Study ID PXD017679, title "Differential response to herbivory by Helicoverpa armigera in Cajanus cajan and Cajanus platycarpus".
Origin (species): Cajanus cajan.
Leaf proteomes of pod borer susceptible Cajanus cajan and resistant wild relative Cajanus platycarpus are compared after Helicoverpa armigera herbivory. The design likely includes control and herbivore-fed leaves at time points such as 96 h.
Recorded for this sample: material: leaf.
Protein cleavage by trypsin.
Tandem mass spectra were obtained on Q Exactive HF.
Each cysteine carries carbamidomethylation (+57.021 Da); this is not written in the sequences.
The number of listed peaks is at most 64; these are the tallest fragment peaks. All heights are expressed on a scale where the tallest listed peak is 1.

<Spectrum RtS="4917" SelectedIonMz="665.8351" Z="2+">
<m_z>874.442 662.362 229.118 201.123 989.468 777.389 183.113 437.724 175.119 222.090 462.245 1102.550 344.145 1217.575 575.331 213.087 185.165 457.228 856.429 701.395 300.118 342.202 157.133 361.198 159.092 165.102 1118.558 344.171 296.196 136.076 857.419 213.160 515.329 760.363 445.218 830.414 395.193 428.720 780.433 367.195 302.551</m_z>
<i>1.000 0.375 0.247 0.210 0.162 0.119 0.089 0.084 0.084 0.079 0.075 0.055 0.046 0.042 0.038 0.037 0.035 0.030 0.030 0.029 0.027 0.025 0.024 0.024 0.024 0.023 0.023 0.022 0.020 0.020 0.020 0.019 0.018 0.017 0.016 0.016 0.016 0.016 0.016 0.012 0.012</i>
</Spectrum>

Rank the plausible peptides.
LDIDPDSITWR (near certain)

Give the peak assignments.
159.092,imm. W
175.119,y1+
201.123,a2+
213.087,internal DP
229.118,b2+
300.118,internal PDS
342.202,b3+
344.145,internal DID
344.171,y2-NH3+
361.198,y2+
428.720,y7-H2O++
437.724,y7++
445.218,y3-NH3+
457.228,b4+
462.245,y3+
575.331,y4+
662.362,y5+
760.363,y6-NH3+
777.389,y6+
856.429,y7-H2O+
857.419,y7-NH3+
874.442,y7+
989.468,y8+
1102.550,y9+
1217.575,y10+